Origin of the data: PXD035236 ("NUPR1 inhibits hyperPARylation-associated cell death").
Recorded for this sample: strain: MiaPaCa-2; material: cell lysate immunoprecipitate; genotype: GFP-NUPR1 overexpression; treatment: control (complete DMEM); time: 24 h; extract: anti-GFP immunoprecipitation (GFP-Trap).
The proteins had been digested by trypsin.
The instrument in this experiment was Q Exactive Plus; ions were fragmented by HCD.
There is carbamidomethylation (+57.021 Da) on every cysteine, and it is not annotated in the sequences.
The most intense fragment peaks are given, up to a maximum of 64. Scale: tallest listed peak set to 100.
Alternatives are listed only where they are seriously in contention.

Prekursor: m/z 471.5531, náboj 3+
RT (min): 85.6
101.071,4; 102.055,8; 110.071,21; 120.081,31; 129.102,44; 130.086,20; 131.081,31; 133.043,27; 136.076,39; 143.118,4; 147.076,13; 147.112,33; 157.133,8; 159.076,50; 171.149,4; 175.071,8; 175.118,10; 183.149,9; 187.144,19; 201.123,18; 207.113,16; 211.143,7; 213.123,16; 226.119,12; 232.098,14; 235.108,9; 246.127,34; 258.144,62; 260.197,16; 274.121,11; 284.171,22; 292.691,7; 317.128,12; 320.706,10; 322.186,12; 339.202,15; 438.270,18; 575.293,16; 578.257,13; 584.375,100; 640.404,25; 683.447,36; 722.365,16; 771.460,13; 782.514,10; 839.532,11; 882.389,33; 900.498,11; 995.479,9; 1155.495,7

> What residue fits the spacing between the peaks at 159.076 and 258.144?
It works out to 99.068, which fits valine (V) (residue mass 99.068).

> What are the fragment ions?
147.112: y1 +K
284.171: y2 +H
575.293: y4 +YQ
722.365: y5 +F
882.389: y6 +C
995.479: y7 +I
1155.495: y8 +C
578.257: y8++
159.076: b2 +TG
258.144: b3 +V
129.102: y1-H2O
130.086: y1-NH3
131.081: a2
246.127: internal CI-CO
274.121: internal CI
317.128: internal GVC
101.071: Q immonium
110.071: H immonium
120.081: F immonium
133.043: C(cam) immonium
136.076: Y immonium

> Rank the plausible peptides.
TGVCICFYQHK (99%)